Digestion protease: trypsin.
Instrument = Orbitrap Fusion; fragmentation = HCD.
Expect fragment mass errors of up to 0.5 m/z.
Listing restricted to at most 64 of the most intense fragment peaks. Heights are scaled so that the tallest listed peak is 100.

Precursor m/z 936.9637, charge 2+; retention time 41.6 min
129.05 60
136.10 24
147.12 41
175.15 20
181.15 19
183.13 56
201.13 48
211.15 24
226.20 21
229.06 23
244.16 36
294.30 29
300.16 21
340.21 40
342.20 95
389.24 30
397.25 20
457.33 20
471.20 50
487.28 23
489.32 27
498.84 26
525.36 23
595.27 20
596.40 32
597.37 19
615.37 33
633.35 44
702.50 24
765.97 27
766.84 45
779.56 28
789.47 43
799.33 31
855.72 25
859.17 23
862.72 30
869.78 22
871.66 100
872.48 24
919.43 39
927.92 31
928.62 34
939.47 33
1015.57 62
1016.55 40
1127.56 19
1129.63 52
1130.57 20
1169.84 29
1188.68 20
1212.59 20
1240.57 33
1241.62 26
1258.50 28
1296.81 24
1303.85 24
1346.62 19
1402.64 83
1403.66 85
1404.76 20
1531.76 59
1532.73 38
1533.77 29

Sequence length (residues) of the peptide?
It contains 16 residues.

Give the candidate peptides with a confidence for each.
MPIEGSENPERPFLEK [secure]

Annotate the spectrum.
871.66 → y15^2+
342.20 → b3
1403.66 → y12 iso1
1402.64 → y12
1015.57 → y8
129.05 → y1-H2O
1531.76 → y13
1129.63 → y9
471.20 → b4
201.13 → a2
766.84 → y13^2+
633.35 → y5
789.47 → y6
147.12 → y1
1016.55 → y8 iso1
1532.73 → y13 iso1
615.37 → b6
1240.57 → b11
927.92 → p-H2O^2+
389.24 → y3
1258.50 → y10
211.15 → b2-H2O
229.06 → b2
1212.59 → a11
1130.57 → y9 iso1

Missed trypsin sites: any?
Missed cleavages: none.

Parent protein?
Cyclin-T1 (CCNT1, O60563), residues 439 to 454.